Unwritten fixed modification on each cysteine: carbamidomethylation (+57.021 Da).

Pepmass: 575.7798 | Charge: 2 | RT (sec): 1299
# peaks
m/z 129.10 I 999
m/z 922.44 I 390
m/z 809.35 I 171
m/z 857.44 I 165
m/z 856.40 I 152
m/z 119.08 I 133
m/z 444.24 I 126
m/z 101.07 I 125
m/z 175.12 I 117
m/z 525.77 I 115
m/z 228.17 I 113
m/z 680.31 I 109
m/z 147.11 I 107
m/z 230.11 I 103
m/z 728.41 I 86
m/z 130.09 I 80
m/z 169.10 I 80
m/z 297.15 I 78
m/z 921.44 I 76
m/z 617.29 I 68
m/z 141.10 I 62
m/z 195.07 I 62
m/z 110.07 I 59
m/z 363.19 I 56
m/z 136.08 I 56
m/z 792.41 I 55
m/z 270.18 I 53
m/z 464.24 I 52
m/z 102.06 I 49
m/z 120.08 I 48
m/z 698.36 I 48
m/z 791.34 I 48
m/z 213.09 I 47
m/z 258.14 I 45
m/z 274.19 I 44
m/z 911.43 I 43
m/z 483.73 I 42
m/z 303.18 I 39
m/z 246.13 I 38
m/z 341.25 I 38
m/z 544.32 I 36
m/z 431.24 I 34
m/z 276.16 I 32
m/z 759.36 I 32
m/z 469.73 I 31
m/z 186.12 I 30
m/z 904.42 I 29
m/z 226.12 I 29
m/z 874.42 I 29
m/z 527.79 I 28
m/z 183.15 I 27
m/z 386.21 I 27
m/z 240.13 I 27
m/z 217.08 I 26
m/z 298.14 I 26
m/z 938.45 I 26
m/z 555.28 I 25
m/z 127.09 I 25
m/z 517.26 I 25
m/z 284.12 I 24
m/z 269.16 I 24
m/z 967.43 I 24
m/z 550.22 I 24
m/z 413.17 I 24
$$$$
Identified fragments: immonium Q 101.07, immonium E 102.06, y1 175.12, b2-NH3 213.09, b2 230.11, y2 303.18, y3 431.24, y4 544.32, y6-CH4SO 728.41, y6 792.41, y7-CH4SO 857.44, y7-NH3 904.42, y7 921.44
Proposed peptide: TQETM(ox)LQQR (confidence 85%); alternatively something unlisted (confidence 15%)
PTMs: oxidation on M5; Calculated monoisotopic mass: 1149.5448 Da; Precursor mass error: +0.2 ppm; Cleavages seen: 6 of 8; Measured neutral mass: 1149.545 Da; Residues whose order the peaks leave open: T1-Q2, T4-M5

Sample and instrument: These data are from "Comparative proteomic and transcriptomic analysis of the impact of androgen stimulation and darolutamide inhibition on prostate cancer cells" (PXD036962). Origin (species): Homo sapiens. Conditions of this sample: strain: VCaP; material: prostate cancer cell line. Digested with trypsin. MS instrument: Q Exactive Plus | fragmentation: HCD.